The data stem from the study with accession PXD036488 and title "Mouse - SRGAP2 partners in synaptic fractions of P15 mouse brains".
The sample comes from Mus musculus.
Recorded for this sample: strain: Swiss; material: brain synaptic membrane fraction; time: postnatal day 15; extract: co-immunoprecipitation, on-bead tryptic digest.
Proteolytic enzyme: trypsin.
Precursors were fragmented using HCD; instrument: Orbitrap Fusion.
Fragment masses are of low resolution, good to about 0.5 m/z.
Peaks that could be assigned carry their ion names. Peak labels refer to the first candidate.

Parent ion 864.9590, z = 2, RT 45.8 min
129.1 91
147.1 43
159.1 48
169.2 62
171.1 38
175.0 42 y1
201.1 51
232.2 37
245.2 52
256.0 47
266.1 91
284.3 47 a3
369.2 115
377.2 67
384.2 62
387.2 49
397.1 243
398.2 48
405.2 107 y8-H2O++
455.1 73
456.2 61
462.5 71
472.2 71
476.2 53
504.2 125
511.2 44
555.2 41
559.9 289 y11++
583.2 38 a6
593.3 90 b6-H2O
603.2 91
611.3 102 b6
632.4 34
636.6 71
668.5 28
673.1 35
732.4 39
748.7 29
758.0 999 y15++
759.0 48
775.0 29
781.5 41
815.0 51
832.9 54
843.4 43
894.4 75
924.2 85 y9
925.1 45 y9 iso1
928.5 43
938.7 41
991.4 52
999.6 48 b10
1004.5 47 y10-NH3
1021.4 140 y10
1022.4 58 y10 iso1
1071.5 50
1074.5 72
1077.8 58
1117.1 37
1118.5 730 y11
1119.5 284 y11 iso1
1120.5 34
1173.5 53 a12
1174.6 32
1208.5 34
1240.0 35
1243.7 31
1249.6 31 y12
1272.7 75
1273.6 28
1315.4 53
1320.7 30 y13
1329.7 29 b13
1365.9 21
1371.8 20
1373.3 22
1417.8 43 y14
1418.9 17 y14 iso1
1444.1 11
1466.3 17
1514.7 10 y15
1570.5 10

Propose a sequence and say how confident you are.
LTPPAMPPPPTTQGAPR
Reliability: almost certain

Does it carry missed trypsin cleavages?
None were missed.

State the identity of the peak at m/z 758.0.
m/z 758.0 corresponds to y15++, i.e. the last 15 residues (PPAMPPPPTTQGAPR), charge 2+.

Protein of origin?
Protein CBFA2T1 (Runx1t1, Q61909), residues 24 to 40.